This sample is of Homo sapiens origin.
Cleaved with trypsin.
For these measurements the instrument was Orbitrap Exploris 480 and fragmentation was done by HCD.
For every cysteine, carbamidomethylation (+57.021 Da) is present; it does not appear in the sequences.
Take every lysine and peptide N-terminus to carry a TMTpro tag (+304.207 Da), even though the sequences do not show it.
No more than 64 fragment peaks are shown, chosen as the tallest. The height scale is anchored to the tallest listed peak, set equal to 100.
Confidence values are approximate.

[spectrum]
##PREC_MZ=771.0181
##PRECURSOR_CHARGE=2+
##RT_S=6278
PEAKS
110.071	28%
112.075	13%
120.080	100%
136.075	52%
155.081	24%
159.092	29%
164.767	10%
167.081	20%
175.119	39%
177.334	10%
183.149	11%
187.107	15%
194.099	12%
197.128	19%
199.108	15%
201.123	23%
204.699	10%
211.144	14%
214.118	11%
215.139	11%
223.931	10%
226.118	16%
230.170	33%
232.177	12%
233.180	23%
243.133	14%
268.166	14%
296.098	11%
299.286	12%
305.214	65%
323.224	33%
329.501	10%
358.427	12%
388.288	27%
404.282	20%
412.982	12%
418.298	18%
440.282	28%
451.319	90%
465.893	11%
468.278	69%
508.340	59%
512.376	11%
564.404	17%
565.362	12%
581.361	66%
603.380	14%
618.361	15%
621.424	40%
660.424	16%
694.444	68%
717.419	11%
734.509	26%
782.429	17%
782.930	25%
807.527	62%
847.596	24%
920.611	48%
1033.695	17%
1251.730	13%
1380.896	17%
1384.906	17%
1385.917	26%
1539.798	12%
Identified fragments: 451.319 [y1] | 508.340 [y2] | 621.424 [y3] | 734.509 [y4] | 847.596 [y5] | 468.278 [b1] | 581.361 [b2] | 694.444 [b3] | 807.527 [b4] | 920.611 [b5] | 1033.695 [b6] | 440.282 [a1] | 136.075 [Imm-Y] | 305.214 [intact tag]
Top candidate: YIILLLGK
Match confidence: 0.99
Mods: only the fixed ones; Monoisotopic mass: 1540.0249 Da; Bond coverage: 7 of 7; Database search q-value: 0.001; Species: Homo sapiens; Order not fixed by the main ion series: none